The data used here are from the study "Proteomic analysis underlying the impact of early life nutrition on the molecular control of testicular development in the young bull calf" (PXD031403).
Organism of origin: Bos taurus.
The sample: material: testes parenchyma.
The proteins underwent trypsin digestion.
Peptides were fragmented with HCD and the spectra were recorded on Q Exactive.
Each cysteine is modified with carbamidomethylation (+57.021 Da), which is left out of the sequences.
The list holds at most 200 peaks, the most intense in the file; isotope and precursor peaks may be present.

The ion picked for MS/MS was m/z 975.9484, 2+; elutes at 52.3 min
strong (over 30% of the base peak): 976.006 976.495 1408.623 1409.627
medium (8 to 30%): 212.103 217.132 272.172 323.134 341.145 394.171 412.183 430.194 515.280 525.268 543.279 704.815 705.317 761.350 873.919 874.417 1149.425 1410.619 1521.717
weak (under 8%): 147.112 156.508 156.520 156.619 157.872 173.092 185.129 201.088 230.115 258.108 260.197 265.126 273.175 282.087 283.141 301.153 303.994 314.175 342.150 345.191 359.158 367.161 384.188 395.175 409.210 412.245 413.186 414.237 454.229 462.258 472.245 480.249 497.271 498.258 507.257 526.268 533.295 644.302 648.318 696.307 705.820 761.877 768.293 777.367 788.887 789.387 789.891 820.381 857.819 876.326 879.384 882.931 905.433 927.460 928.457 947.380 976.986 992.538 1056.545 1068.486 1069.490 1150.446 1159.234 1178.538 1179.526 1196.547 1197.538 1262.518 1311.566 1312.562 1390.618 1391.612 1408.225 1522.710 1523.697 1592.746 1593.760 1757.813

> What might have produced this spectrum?
EAGTALPDQYQEDASDIK
Chance of being right: 0.99

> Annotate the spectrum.
y1 = 147.112; y2 = 260.197; y4 = 462.258; y5 = 533.295; y6 = 648.318; y7 = 777.367; y8 = 905.433; y9 = 1068.486; y10 = 1196.547; y11 = 1311.566; y12 = 1408.623; y12 2+ = 704.815; y13 = 1521.717; y13 2+ = 761.350; y14 = 1592.746; b2 = 201.088; b3 = 258.108; b4 = 359.158; b5 = 430.194; b6 = 543.279; y5-H2O = 515.280; y10-H2O = 1178.538; y10-NH3 = 1179.526; y12-H2O = 1390.618; y12-NH3 2+ = 696.307; b4-H2O = 341.145; b5-H2O = 412.183; b6-H2O = 525.268; a2 = 173.092; a3 = 230.115; int AL = 185.129; int AGTA = 301.153; int LPDQ = 454.229; b4-H2O isotope = 342.150; b5-H2O isotope = 413.186; b6-H2O isotope = 526.268; y12 2+ isotope = 705.317; y12 2+ 2nd isotope = 705.820; y9 isotope = 1069.490; y11 isotope = 1312.562; y12-H2O isotope = 1391.612; y12 isotope = 1409.627; y12 2nd isotope = 1410.619; y13 isotope = 1522.710; y14 isotope = 1593.760